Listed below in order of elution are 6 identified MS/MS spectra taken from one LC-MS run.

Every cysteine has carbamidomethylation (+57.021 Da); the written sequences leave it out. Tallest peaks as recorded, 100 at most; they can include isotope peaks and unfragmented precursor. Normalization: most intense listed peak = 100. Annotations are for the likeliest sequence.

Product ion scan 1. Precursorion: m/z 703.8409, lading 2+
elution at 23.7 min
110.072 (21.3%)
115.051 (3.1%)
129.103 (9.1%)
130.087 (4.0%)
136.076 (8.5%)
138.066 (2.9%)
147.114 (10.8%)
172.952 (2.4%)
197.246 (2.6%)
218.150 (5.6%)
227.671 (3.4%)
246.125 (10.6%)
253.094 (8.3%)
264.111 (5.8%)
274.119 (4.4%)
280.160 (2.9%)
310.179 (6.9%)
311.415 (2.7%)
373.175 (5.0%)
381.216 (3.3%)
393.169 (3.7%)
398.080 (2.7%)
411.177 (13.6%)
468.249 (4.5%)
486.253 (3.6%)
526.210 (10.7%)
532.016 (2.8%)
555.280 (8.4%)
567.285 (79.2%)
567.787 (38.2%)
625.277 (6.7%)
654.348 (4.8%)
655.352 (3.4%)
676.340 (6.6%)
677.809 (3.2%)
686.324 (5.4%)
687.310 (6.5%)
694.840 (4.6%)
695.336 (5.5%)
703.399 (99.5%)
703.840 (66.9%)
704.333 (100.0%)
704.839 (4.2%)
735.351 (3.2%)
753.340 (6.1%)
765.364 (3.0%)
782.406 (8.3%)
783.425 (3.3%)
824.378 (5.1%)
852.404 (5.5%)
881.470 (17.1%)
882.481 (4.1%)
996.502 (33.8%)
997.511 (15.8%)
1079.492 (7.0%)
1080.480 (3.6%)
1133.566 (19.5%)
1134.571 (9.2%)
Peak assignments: 147.114 y1 +K, 310.179 y2 +Y, 381.216 y3 +A, 468.249 y4 +S, 555.280 y5 +S, 654.348 y6 +V, 782.406 y7 +Q, 881.470 y8 +V, 996.502 y9 +D, 1133.566 y10 +H, 567.285 y10 2+, 274.119 b2 +SW, 411.177 b3 +H, 526.210 b4 +D, 625.277 b5 +V, 753.340 b6 +Q, 852.404 b7 +V, 129.103 y1-H2O, 130.087 y1-NH3, 393.169 b3-H2O, 1079.492 b10-H2O, 1080.480 b10-NH3, 246.125 a2, 694.840 precursor-H2O 2+, 695.336 precursor-NH3 2+, 703.840 precursor 2+, 253.094 int. HD, 110.072 imm(H), 136.076 imm(Y), 567.787 y10 2+ 13C, 655.352 y6 13C, 882.481 y8 13C, 997.511 y9 13C, 1134.571 y10 13C
Top candidate: SWHDVQVSSAYK 0.99

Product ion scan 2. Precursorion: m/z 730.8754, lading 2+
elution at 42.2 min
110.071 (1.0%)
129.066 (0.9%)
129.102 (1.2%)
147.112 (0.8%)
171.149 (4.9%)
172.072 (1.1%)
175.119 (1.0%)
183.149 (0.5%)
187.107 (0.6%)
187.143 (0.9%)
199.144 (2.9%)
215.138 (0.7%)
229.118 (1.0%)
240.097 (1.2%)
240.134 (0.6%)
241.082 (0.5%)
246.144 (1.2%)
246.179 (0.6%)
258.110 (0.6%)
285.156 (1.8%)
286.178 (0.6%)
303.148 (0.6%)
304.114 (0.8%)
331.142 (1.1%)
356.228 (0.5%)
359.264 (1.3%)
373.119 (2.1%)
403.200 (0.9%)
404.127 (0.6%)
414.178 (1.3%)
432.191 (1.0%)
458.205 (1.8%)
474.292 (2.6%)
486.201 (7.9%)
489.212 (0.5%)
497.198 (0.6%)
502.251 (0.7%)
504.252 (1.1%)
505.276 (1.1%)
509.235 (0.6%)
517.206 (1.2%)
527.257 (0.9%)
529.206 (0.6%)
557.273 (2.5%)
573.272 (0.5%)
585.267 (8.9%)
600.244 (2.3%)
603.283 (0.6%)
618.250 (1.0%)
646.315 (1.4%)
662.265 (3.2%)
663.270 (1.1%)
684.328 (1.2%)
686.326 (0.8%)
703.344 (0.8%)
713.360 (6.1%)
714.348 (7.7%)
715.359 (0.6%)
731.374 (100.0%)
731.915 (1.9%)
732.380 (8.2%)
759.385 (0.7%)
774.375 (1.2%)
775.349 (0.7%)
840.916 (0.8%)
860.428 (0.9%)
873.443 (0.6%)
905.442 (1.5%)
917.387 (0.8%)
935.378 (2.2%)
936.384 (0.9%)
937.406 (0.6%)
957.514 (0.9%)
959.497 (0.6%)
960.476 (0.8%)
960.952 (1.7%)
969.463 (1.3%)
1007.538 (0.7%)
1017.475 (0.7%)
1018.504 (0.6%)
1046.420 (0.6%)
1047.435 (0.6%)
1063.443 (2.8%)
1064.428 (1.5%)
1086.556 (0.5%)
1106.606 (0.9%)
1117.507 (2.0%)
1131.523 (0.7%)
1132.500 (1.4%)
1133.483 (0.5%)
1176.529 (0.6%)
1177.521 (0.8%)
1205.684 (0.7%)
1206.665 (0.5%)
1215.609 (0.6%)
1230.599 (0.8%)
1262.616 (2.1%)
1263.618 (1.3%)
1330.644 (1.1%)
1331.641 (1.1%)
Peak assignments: 246.144 y2 +NI, 860.428 y7, 959.497 y8 +V, 1262.616 y11 +SSE, 199.144 b2 +VV, 286.178 b3 +S, 502.251 b5 +SE, 957.514 b9, 1086.556 b10 +E, 1215.609 b11 +E, 229.118 y2-NH3, 171.149 a2, 1263.618 y11 13C
Top candidate: VVSSEVKEVEENI 0.90

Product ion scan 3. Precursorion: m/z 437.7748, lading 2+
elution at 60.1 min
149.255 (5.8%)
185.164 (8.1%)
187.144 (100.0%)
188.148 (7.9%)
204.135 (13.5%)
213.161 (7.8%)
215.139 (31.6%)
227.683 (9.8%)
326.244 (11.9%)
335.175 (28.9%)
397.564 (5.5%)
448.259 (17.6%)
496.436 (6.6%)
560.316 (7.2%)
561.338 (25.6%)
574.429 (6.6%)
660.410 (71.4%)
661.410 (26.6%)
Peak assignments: 204.135 y2 +GK, 335.175 y3 +M, 448.259 y4 +L, 561.338 y5 +L, 660.410 y6 +V, 215.139 b2 +TL, 187.144 a2, 185.164 int. LV-CO, 213.161 int. LV, 326.244 int. LVL, 188.148 a2 13C, 661.410 y6 13C
Top candidate: TLVLLMGK 0.99

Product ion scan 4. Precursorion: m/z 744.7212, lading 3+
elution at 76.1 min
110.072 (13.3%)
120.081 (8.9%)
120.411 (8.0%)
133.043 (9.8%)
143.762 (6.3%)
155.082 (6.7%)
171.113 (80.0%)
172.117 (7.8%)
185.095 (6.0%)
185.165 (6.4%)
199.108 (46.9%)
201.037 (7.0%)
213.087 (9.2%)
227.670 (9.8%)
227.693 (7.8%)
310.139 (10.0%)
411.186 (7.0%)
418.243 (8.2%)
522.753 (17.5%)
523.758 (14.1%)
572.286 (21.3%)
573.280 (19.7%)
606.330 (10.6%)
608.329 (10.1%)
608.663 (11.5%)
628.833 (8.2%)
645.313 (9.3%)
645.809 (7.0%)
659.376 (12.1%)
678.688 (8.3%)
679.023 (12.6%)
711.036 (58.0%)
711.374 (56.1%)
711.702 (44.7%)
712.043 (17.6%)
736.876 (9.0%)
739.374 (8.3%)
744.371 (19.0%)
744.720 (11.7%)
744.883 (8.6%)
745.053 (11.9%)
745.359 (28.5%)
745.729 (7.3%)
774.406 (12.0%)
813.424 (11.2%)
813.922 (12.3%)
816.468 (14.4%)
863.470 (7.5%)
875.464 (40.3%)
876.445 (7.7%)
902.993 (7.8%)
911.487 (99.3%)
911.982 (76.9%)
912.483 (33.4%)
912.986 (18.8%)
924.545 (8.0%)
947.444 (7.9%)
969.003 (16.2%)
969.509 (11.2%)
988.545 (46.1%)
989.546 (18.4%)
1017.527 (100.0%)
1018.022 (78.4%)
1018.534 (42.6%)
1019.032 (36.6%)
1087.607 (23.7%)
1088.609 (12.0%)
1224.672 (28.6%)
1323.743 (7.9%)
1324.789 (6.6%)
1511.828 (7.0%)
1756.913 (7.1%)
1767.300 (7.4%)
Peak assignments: 418.243 y4, 659.376 y6 +IQ, 774.406 y7 +D, 875.464 y8 +T, 988.545 y9 +I, 1087.607 y10 +V, 1224.672 y11 +H, 1323.743 y12 +V, 1511.828 y14 +GM, 813.424 y15 2+ +N, 911.487 y17 2+ +PV, 969.003 y18 2+ +D, 1017.527 y19 2+ +P, 678.688 y19 3+, 711.036 y20 3+ +P, 199.108 b2 +TP, 411.186 b4 +PD, 573.280 b11 2+, 171.113 a2, 744.720 precursor 3+, 213.087 int. PD, 310.139 int. PPD, 110.072 imm(H), 172.117 a2 13C, 679.023 y19 3+ 13C, 711.374 y20 3+ 13C, 711.702 y20 3+ 13C2, 712.043 y20 3+ 13C3, 745.053 precursor 3+ 13C, 813.922 y15 2+ 13C, 911.982 y17 2+ 13C, 912.483 y17 2+ 13C2, 912.986 y17 2+ 13C3, 969.509 y18 2+ 13C, 989.546 y9 13C, 1018.022 y19 2+ 13C, 1088.609 y10 13C
Top candidate: TPPDPVNGMVHVITDIQVGSR 0.99

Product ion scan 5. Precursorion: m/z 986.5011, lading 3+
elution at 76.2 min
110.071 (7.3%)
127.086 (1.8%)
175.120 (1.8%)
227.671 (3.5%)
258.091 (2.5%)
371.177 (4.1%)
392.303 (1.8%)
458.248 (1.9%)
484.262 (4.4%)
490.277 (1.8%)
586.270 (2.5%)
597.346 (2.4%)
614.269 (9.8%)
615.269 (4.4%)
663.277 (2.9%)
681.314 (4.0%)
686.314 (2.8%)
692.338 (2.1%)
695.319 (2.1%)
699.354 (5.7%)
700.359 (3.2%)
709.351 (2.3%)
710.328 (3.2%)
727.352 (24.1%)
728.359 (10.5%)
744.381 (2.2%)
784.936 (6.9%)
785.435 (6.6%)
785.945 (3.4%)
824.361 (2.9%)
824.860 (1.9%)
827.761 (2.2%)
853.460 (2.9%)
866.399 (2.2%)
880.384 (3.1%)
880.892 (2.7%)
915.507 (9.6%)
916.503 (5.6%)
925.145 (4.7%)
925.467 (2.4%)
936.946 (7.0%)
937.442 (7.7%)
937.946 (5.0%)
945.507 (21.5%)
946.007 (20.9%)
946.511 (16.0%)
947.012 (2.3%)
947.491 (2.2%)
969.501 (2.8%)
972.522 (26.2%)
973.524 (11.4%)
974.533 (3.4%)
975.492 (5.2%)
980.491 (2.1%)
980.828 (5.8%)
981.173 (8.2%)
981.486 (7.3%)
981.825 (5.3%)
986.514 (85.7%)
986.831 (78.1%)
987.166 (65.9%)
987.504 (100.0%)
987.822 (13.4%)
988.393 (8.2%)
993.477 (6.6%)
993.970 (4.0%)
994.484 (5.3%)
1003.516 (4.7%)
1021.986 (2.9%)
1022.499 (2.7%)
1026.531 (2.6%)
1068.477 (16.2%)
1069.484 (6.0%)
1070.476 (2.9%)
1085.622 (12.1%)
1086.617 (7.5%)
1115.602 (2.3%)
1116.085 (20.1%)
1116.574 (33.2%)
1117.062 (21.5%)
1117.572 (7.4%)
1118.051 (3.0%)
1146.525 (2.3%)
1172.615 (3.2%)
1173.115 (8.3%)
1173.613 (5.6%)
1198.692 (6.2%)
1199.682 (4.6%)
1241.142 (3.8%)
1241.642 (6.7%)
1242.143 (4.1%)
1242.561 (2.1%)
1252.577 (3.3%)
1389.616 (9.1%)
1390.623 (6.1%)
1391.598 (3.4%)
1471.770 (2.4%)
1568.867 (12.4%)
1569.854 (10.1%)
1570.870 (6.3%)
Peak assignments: 175.120 y1 +R, 490.277 y4 +APF, 915.507 y9, 458.248 y9 2+, 972.522 y10 +G, 1085.622 y11 +I, 1198.692 y12 +L, 1568.867 y15 +PCI, 784.936 y15 2+, 853.460 y16 2+ +H, 945.507 y18 2+ +PS, 1116.085 y21 2+ +PED, 1172.615 y22 2+ +L, 1241.142 y23 2+ +H, 614.269 b6, 727.352 b7 +L, 1068.477 b10 +PED, 1252.577 b12 +PS, 1389.616 b13 +H, 695.319 b13 2+, 880.384 b16 2+ +PCI, 936.946 b17 2+ +L, 993.477 b18 2+ +I, 1021.986 b19 2+ +G, 709.351 b7-H2O, 710.328 b7-NH3, 686.314 b13-H2O 2+, 586.270 a6, 699.354 a7, 980.491 precursor-H2O 3+, 980.828 precursor-NH3 3+, 258.091 int. PC, 371.177 int. PCI, 484.262 int. PCIL, 597.346 int. PCILI, 663.277 int. PEDPSH, 110.071 imm(H), 615.269 b6 13C, 700.359 a7 13C, 728.359 b7 13C, 785.435 y15 2+ 13C, 880.892 b16 2+ 13C, 916.503 y9 13C, 937.442 b17 2+ 13C, 937.946 b17 2+ 13C2, 946.007 y18 2+ 13C, 946.511 y18 2+ 13C2, 947.012 y18 2+ 13C3, 973.524 y10 13C, 974.533 y10 13C2, 1069.484 b10 13C, 1086.617 y11 13C, 1173.115 y22 2+ 13C, 1173.613 y22 2+ 13C2, 1241.642 y23 2+ 13C, 1242.143 y23 2+ 13C2, 1390.623 b13 13C
Top candidate: NASGFHLPEDPSHPCILIGPGTGIAPFR 0.90

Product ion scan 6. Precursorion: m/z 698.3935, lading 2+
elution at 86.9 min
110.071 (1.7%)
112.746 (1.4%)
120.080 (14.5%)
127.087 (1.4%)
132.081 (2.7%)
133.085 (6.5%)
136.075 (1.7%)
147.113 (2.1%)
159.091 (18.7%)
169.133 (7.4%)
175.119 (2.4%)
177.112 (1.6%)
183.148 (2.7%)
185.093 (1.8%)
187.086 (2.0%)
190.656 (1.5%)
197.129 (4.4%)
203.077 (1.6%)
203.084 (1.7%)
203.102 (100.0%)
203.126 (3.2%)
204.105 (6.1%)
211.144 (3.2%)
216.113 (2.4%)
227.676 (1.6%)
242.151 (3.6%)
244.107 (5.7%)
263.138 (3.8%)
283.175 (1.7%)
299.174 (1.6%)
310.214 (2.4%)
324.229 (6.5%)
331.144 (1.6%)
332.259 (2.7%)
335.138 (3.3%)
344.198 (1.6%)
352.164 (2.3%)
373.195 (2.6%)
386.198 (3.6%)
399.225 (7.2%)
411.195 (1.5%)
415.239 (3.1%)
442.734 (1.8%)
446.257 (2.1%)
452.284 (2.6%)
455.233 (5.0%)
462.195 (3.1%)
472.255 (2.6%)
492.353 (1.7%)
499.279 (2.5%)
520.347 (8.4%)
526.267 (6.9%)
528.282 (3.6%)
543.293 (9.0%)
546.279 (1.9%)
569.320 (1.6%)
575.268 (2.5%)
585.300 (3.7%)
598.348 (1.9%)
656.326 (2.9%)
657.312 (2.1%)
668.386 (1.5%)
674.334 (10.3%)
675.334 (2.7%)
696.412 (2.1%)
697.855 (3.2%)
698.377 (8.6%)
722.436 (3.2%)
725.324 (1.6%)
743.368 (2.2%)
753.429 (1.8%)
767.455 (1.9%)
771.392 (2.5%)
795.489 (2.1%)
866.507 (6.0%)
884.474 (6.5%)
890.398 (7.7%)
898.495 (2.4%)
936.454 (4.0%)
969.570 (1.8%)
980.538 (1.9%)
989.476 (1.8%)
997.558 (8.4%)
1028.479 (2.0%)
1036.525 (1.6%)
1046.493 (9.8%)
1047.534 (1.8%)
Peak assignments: 203.102 y2 +PS, 399.225 y4 +PV, 722.436 y7 +PLL, 242.151 b2 +QL, 373.195 b3 +M, 472.255 b4 +V, 543.293 b5 +A, 674.334 b6 +M, 771.392 b7 +P, 884.474 b8 +L, 997.558 b9 +L, 185.093 y2-H2O, 455.233 b4-NH3, 526.267 b5-NH3, 656.326 b6-H2O, 657.312 b6-NH3, 980.538 b9-NH3, 169.133 int. PV-CO, 183.148 int. PL-CO, 197.129 int. PV, 203.084 int. AM, 211.144 int. PL, 310.214 int. LPV, 324.229 int. PLL, 344.198 int. LMV, 415.239 int. LMVA, 520.347 int. PLLPV, 204.105 y2 13C, 675.334 b6 13C
Top candidate: QLMVAMPLLPVPS 0.99

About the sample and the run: The sample was prepared from Homo sapiens. The sample: material: colon biopsy tissue; clinical group: severe ulcerative colitis; treatment: none (no infliximab history). Enzyme used for proteolysis: trypsin. Acquisition: HCD on Orbitrap Exploris 480.